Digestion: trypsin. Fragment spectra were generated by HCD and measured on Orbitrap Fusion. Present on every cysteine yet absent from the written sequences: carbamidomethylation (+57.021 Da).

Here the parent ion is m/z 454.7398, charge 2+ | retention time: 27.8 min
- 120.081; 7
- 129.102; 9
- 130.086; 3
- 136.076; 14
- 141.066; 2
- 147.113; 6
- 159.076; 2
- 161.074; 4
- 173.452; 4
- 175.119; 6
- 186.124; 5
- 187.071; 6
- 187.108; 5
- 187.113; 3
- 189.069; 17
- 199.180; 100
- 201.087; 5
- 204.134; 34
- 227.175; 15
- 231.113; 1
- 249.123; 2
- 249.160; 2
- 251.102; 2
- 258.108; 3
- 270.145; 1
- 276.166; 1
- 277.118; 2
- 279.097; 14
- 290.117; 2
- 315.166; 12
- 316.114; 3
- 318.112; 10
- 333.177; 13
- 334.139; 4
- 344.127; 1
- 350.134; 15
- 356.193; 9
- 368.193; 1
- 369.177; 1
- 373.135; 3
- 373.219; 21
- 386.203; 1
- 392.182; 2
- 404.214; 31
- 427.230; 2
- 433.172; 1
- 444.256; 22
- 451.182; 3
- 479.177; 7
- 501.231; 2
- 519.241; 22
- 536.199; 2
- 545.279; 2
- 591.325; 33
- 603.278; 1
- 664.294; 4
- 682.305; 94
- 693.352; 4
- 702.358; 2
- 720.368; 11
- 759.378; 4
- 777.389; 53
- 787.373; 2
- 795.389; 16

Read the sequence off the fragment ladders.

At charge 2+, a precursor m/z of 454.7398 gives a neutral mass of 907.465 Da.

y-ion ladder, read starting at the C-terminus, from H2O plus a proton (19.018):
y1 147.113: +128.095 = K
y2 204.134: +57.021 = G
y3 333.177: +129.043 = E
y4 404.214: +71.037 = A
y5 519.241: +115.027 = D
y6 682.305: +163.064 = Y
y7 795.389: +113.084 = L/I
Gap from the last y ion to MH+: 113.08 = L/I

LIYDAEGK, calculated mass 907.465 Da, is the peptide that was matched. The mass differences alone cannot distinguish L from I.

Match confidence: 99%
Annotation: 129.102: y_1-H2O | 130.086: y_1-NH3 | 136.076: Imm-Y | 147.113: y_1 | 159.076: internal-DA-CO | 186.124: y_2-H2O | 187.071: internal-DA | 187.108: y_2-NH3 | 199.180: a_2 | 201.087: internal-AE | 204.134: y_2 | 227.175: b_2 | 251.102: internal-YD-CO | 258.108: internal-AEG | 279.097: internal-YD | 315.166: y_3-H2O | 316.114: internal-DAE | 333.177: y_3 | 350.134: internal-YDA | 373.135: internal-DAEG | 386.203: y_4-H2O | 392.182: internal-IYD | 404.214: y_4 | 479.177: internal-YDAE | 501.231: y_5-H2O | 519.241: y_5 | 664.294: y_6-H2O | 682.305: y_6 | 795.389: y_7